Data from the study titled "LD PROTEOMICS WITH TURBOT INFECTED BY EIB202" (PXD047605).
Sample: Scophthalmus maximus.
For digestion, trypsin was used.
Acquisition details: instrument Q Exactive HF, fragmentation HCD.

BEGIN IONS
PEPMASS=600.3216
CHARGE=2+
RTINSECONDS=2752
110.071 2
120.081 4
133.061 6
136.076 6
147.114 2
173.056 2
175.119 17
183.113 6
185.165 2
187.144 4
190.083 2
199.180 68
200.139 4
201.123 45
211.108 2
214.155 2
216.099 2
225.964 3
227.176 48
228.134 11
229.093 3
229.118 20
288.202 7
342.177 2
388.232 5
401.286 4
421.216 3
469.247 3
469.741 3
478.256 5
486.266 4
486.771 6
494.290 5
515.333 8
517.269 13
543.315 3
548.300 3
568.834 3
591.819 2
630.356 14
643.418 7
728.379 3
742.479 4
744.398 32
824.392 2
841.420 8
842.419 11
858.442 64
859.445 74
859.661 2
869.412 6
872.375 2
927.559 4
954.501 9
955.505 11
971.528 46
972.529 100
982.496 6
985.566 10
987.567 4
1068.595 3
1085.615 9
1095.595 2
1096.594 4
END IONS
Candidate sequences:
1. DILNNLENVR: very high
Modified residues: none
Theoretical neutral mass: 1198.6306 Da
Precursor mass error: -1.6 ppm
Share of listed intensity explained: 36%
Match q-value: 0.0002
Labelled peaks: y1 175.119, a2 201.123, b2-H2O 211.108, b2 229.118, int LNN 342.177, y3 388.232, y8++ 486.266, y4 517.269, y5 630.356, y6 744.398, y7-NH3 841.420, y7 858.442, y8-NH3 954.501, y8 971.528